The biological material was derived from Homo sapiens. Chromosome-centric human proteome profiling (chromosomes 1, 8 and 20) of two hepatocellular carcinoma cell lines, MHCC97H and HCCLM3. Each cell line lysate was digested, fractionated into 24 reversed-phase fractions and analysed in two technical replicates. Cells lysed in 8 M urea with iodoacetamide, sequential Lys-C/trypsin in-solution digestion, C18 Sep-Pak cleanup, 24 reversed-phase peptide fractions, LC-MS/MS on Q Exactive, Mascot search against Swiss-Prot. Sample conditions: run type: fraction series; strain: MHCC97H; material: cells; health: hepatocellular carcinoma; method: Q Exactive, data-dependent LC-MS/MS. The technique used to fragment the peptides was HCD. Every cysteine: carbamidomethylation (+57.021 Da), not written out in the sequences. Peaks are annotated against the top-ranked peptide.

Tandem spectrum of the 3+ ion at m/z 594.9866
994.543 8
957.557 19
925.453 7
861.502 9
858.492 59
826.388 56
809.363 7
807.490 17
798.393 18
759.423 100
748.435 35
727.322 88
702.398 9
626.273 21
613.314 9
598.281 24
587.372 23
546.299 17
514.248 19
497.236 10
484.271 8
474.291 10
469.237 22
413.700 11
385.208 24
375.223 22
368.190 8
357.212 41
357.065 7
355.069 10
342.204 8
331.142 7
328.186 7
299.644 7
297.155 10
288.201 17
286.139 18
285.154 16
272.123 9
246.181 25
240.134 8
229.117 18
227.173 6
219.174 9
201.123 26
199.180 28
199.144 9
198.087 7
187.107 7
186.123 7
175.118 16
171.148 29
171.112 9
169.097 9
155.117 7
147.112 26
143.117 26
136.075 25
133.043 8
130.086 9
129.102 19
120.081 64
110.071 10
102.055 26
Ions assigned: 147.112 = y1 +K; 246.181 = y2 +V; 375.223 = y3 +E; 474.291 = y4 +V; 587.372 = y5 +L; 702.398 = y6 +D; 759.423 = y7 +G; 858.492 = y8 +V; 957.557 = y9 +V; 469.237 = b4; 598.281 = b5 +E; 727.322 = b6 +E; 826.388 = b7 +V; 925.453 = b8 +V; 129.102 = y1-H2O; 130.086 = y1-NH3; 357.212 = y3-H2O; 809.363 = b7-NH3; 798.393 = a7; 171.148 = internal VV-CO; 199.144 = internal VV; 201.123 = internal EV-CO; 229.117 = internal EV; 272.123 = internal VGD; 286.139 = internal GDL; 328.186 = internal EVV; 342.204 = internal LVE; 385.208 = internal VGDL; 102.055 = Imm-E
Putative peptide: [Acetyl]-QINAEEVVVGDLVEVK
How sure: secure, 99%
Close rivals: none in contention
Mods: acetylation on the N-terminus
Precursor mass error: -1.8 ppm
Matched intensity: 61%
Bonds covered: 12 of 15
Protein: Sodium/potassium-transporting ATPase subunit alpha-2 (ATP1A2, P50993)
Precursor neutral mass: 1781.938 Da